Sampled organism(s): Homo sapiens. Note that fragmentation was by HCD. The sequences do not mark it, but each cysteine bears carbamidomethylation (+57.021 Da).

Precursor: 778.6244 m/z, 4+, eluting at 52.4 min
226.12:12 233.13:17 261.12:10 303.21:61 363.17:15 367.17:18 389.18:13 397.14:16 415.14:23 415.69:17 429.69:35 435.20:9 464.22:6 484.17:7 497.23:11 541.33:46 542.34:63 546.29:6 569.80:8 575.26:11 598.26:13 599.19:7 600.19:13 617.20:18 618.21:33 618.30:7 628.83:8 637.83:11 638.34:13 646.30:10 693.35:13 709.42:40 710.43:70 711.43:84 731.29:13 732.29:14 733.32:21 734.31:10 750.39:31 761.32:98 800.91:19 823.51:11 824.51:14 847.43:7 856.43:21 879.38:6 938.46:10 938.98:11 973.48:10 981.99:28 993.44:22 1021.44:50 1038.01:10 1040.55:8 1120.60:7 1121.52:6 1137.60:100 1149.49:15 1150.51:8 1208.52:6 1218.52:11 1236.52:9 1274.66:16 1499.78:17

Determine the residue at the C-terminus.
R = arginine.

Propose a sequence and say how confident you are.
DYRYYPYQSFQTPQHPSFLFQDKR
ID confidence: 99%
Other candidates: none

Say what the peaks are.
1137.60 y9+
761.32 b5+
303.21 y2+
1021.44 b7+
429.69 b6++
750.39 y12++
981.99 y16++
993.44 a7+
856.43 y14-NH3++
800.91 y13++
233.13 int(YP-CO)
1499.78 y12+
1274.66 y10+
1149.49 b8+
598.26 b4+
638.34 y10++ M+1
389.18 int(PYQ)
226.12 int(PQ)
637.83 y10++
575.26 b8++
1218.52 b9-H2O+
646.30 int(YRYY)
261.12 int(YP)
973.48 y16-NH3++
1236.52 b9+
435.20 b3+
1040.55 y8+
628.83 y10-H2O++
546.29 y4+

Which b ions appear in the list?
b3, b4, b5, b6, b7, b8 and b9.

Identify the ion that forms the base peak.
The peak at m/z 1137.60 comes from y9+, that is, the last 9 residues (PSFLFQDKR), charge 1+.